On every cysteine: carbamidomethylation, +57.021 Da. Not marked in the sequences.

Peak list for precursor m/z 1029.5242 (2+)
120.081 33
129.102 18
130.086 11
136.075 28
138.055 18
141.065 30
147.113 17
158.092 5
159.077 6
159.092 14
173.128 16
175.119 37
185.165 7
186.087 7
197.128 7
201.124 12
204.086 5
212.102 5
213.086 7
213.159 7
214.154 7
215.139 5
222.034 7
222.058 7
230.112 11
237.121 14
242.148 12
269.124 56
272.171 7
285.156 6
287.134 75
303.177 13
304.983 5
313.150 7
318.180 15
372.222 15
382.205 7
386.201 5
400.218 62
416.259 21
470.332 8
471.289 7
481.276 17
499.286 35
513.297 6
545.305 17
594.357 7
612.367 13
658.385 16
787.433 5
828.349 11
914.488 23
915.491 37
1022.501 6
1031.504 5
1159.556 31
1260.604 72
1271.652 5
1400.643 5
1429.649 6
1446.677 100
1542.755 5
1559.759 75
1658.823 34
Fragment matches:
| m/z | ion |
|---|---|
| 175.119 | y1 |
| 303.177 | y2 |
| 416.259 | y3 |
| 545.305 | y4 |
| 658.385 | y5 |
| 787.433 | y6 |
| 915.491 | y7 |
| 1159.556 | y9 |
| 1260.604 | y10 |
| 1446.677 | y11 |
| 1559.759 | y12 |
| 1658.823 | y13 |
| 159.077 | b2 |
| 287.134 | b3 |
| 400.218 | b4 |
| 499.286 | b5 |
| 612.367 | b6 |
| 1400.643 | b12 |
| 158.092 | y1-NH3 |
| 1429.649 | y11-NH3 |
| 1542.755 | y12-NH3 |
| 141.065 | b2-H2O |
| 269.124 | b3-H2O |
| 382.205 | b4-H2O |
| 481.276 | b5-H2O |
| 594.357 | b6-H2O |
| 372.222 | a4 |
| 471.289 | a5 |
| 185.165 | internal IV-CO |
| 212.102 | internal TQ-H2O |
| 213.159 | internal IV |
| 214.154 | internal QI-CO |
| 230.112 | internal TQ |
| 242.148 | internal QI |
| 159.092 | imm. W |
Suggested sequence: GTQIVLWTEDQELELQR, near certain, 99%
PTMs: none; Calculated monoisotopic mass: 2057.0429 Da; From protein: Protein timeless homolog (Timeless, Q9R1X4); Location: 878-894; Protein's organism: Mus musculus; Precursor neutral mass: 2057.034 Da

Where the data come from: Sample: Mus musculus. The sample: material: male germ cells; fraction: fraction 1. The protease here was trypsin. Instrument = Q Exactive HF; fragmentation = HCD.